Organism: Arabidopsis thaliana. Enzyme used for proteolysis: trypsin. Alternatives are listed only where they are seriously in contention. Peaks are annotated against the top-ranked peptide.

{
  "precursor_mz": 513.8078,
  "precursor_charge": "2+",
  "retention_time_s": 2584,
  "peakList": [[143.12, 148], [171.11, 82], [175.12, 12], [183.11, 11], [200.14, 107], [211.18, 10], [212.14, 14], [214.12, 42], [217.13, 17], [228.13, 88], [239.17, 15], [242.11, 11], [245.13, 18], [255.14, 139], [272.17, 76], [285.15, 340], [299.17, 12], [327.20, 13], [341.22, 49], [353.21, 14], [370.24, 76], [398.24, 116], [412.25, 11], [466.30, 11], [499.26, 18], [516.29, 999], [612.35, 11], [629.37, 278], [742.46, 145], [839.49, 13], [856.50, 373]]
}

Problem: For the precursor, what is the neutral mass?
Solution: 1025.601 Da, the result of (m/z minus 1.00728) times 2.

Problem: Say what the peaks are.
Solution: 175.12 is y1 +R, 272.17 is y2 +P, 516.29 is y4 +PF, 629.37 is y5 +I, 742.46 is y6 +L, 856.50 is y7 +N, 171.11 is b2 +AV, 285.15 is b3 +N, 398.24 is b4 +L, 255.14 is y2-17, 499.26 is y4-17, 612.35 is y5-17, 143.12 is a2, 370.24 is a4, 200.14 is int. NL-28, 214.12 is int. VN, 217.13 is int. PF-28, 228.13 is int. NL, 245.13 is int. PF, 327.20 is int. VNL, 341.22 is int. NLI

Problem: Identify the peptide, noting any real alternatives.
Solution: AVNLIPFPR
Confidence in the match: 99%

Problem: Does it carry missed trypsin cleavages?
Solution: The peptide contains none.